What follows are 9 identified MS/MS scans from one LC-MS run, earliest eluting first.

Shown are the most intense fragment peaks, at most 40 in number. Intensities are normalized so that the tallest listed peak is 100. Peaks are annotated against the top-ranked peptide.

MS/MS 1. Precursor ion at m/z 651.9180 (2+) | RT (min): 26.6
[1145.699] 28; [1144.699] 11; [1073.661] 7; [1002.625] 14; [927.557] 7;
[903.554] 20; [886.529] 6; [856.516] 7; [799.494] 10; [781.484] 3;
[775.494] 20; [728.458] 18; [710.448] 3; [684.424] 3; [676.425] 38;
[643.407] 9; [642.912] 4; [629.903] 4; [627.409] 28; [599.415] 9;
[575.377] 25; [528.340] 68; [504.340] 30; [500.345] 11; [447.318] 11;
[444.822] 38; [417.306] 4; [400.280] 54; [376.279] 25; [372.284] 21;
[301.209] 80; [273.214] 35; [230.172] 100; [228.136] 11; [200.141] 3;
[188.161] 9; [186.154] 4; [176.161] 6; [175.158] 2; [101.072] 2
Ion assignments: 101.072 Imm-Q; 200.141 internal-VQ-CO; 228.136 internal-VQ; 230.172 intact tag; 273.214 a1; 301.209 b1; 372.284 a2; 376.279 y1; 400.280 b2; 447.318 y2; 500.345 a3; 504.340 y3; 528.340 b3; 575.377 y4; 599.415 a4; 627.409 b4; 642.912 parent-H2O++; 643.407 parent-NH3++; 676.425 y5; 710.448 b5-H2O; 728.458 b5; 775.494 y6; 781.484 b6-H2O; 799.494 b6; 856.516 b7; 886.529 y7-NH3; 903.554 y7; 927.557 b8; 1002.625 y8
Peptide matches:
  (tmt)-AVQVTAGAK(tmt) - almost certain

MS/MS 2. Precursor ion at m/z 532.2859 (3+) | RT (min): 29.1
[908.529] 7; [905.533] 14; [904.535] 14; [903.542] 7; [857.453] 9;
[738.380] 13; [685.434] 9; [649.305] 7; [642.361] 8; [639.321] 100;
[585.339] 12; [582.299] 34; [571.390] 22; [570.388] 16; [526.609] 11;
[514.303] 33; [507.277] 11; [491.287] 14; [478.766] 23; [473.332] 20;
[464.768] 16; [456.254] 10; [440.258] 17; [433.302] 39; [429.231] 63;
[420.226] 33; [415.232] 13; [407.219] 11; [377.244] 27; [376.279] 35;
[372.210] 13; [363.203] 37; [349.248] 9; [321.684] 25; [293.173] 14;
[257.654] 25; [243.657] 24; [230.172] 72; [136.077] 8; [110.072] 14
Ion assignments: 110.072 Imm-H; 230.172 intact tag; 257.654 b2++; 293.173 b3++; 321.684 b4++; 349.248 a1; 363.203 b5-H2O++; 372.210 b5++; 376.279 y1; 377.244 b1; 420.226 b6-H2O++; 429.231 b6++; 433.302 y2; 478.766 b7++; 507.277 b8++; 514.303 b2; 526.609 parent-NH3+++; 582.299 y3; 585.339 b3; 639.321 y4; 642.361 b4; 857.453 b6
Peptide matches:
  [+229.1629]-FHAGTNVGC[+45.9877]GK[+229.1629] - highly likely

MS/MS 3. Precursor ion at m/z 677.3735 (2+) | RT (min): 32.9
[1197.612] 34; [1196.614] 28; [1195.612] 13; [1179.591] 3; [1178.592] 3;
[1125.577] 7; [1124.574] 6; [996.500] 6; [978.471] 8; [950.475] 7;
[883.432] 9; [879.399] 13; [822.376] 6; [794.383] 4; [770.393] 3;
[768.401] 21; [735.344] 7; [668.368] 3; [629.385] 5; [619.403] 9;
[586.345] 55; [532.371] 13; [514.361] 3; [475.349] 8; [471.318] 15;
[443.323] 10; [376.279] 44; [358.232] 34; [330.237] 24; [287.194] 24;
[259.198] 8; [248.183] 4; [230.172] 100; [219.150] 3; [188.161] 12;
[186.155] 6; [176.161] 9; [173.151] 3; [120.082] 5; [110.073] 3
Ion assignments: 230.172 intact tag; 259.198 a1; 287.194 b1; 330.237 a2; 358.232 b2; 376.279 y1; 443.323 a3; 471.318 b3; 475.349 y2; 514.361 y3-H2O; 532.371 y3; 586.345 b4; 619.403 y4; 668.368 parent-H2O++; 735.344 b5; 768.401 y5; 794.383 a6; 822.376 b6; 879.399 b7; 883.432 y6; 950.475 a8; 978.471 b8
Peptide matches:
  [+229.1629]-GALDC[+45.9877]SGVK[+229.1629] - highly likely

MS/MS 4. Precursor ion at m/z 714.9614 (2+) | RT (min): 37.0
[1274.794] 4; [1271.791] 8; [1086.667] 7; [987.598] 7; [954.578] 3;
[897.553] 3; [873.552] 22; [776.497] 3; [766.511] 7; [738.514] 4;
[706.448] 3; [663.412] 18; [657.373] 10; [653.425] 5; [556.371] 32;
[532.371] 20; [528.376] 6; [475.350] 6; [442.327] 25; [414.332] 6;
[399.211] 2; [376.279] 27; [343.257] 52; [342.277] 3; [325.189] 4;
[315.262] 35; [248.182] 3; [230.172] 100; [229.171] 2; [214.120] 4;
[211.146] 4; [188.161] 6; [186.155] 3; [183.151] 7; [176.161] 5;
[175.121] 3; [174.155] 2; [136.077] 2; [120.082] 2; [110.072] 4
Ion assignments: 183.151 internal-PI-CO; 211.146 internal-PI; 214.120 internal-VN; 230.172 intact tag; 315.262 a1; 325.189 internal-NPI; 343.257 b1; 376.279 y1; 399.211 internal-PIMG; 414.332 a2; 442.327 b2; 475.350 y2; 528.376 a3; 532.371 y3; 556.371 b3; 653.425 b4; 663.412 y4; 706.448 parent-NH3++; 738.514 a5; 766.511 b5; 776.497 y5; 873.552 y6; 897.553 b6; 954.578 b7; 987.598 y7; 1086.667 y8
Peptide matches:
  (tmt)-IVNPIMGVK(tmt) - almost certain

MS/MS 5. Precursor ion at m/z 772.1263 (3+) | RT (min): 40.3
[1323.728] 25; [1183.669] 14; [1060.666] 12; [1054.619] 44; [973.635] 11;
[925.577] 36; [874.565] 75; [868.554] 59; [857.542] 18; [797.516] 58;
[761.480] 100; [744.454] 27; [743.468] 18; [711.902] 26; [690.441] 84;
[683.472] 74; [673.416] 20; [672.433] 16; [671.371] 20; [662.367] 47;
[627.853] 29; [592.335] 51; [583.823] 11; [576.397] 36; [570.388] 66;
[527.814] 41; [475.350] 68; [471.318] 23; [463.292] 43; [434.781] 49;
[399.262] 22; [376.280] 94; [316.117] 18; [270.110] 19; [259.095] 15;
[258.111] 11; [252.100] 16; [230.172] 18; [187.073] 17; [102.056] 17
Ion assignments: 102.056 Imm-E; 187.073 internal-GE; 230.172 intact tag; 258.111 internal-AGE; 259.095 internal-EE; 316.117 internal-GEE; 376.280 y1; 471.318 b2; 475.350 y2; 570.388 b3; 576.397 y3; 672.433 y4-H2O; 673.416 y4-NH3; 683.472 b4; 690.441 y4; 743.468 y5-H2O; 744.454 y5-NH3; 761.480 y5; 797.516 b5; 857.542 y6-NH3; 868.554 b6; 874.565 y6; 925.577 b7; 973.635 y7; 1054.619 b8; 1060.666 y8; 1183.669 b9; 1323.728 b11-H2O
Peptide matches:
  (tmt)-QIVINAGEEASVIANTVK(tmt) - almost certain

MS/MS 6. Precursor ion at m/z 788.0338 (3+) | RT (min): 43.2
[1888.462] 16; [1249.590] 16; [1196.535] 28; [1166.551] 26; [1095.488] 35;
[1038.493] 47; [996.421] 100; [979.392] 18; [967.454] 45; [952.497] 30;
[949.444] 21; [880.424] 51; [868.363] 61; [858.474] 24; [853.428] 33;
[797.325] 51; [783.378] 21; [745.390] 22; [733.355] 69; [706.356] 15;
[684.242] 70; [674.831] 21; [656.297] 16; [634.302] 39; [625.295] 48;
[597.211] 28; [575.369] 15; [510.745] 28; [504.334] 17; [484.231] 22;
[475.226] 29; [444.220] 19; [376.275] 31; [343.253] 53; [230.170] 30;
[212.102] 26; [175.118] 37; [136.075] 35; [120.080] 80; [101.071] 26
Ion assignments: 101.071 Imm-Q; 120.080 Imm-F; 175.118 y1; 230.170 intact tag; 343.253 b1; 597.211 y5; 684.242 y6; 733.355 b5; 797.325 y7; 868.363 y8; 880.424 b6; 949.444 b7-H2O; 967.454 b7; 979.392 y9-NH3; 996.421 y9; 1038.493 b8; 1095.488 y10; 1166.551 b9; 1196.535 y11; 1249.590 b10-H2O
Peptide matches:
  [+229.1629]-LPSC[+45.9877]GFSAQTVQALSSC[+45.9877]GER - highly likely

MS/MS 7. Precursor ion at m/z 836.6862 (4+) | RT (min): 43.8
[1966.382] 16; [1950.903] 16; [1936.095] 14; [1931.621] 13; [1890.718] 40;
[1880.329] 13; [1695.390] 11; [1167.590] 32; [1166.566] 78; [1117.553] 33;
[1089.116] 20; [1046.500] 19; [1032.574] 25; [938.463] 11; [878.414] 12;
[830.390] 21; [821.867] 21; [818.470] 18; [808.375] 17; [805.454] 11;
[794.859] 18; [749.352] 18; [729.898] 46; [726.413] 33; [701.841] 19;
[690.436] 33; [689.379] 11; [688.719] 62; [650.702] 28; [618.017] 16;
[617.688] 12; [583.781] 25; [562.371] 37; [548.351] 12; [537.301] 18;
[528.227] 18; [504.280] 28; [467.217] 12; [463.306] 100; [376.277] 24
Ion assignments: 376.277 y1; 463.306 y2; 528.227 internal-PDLSD; 562.371 y3; 690.436 y4; 729.898 y11++; 749.352 b5; 1117.553 b9
Peptide matches:
  [+229.1629]-ALADC[+45.9877]SPLANNGEGALLPDLSDIQQVSK[+229.1629] - highly likely

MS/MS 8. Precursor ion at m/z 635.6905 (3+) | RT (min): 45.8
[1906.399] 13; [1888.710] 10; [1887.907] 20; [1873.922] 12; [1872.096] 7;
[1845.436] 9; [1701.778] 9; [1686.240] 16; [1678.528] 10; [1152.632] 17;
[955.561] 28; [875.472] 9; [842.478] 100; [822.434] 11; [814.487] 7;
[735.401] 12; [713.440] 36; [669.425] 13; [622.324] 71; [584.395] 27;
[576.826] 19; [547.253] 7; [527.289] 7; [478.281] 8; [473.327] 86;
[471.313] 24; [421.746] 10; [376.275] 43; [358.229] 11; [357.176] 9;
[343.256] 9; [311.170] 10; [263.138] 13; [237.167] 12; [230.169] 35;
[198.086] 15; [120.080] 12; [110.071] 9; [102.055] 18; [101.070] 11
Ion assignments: 101.070 Imm-Q; 102.055 Imm-E; 230.169 intact tag; 237.167 y2++; 358.229 b1; 376.275 y1; 471.313 b2; 473.327 y2; 584.395 b3; 622.324 y3; 713.440 b4; 735.401 y4; 814.487 a5; 822.434 y5; 842.478 b5; 955.561 b6; 1152.632 b8-H2O
Peptide matches:
  [+229.1629]-QLLEEIQSIC[+45.9877]PK[+229.1629] - highly likely

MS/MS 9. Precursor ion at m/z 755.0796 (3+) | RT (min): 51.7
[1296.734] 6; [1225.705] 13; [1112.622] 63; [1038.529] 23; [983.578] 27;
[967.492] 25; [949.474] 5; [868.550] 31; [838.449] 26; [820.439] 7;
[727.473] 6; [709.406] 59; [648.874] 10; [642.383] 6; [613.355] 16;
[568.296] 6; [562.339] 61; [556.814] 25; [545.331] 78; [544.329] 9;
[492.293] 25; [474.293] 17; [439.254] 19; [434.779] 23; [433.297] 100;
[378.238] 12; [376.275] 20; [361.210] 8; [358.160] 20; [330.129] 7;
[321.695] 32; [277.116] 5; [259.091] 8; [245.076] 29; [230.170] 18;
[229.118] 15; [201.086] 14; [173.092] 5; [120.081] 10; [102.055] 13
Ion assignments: 102.055 Imm-E; 120.081 Imm-F; 173.092 internal-AE-CO; 201.086 internal-AE; 229.118 internal-LD; 230.170 intact tag; 245.076 internal-DE; 259.091 internal-EE; 277.116 internal-EF; 330.129 internal-AEE; 358.160 internal-LDE; 361.210 b1; 376.275 y1; 433.297 y2; 439.254 internal-PILD; 474.293 b2; 544.329 y3-H2O; 545.331 b3; 562.339 y3; 568.296 internal-PILDE; 642.383 b4; 709.406 y4; 820.439 y5-H2O; 838.449 y5; 868.550 b6; 949.474 y6-H2O; 967.492 y6; 983.578 b7; 1038.529 y7; 1112.622 b8; 1225.705 b9; 1296.734 b10
Peptide matches:
  (tmt)-MIAPILDEIAEEFEGK(tmt) - highly likely

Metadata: The proteins underwent trypsin digestion. Acquired with HCD fragmentation.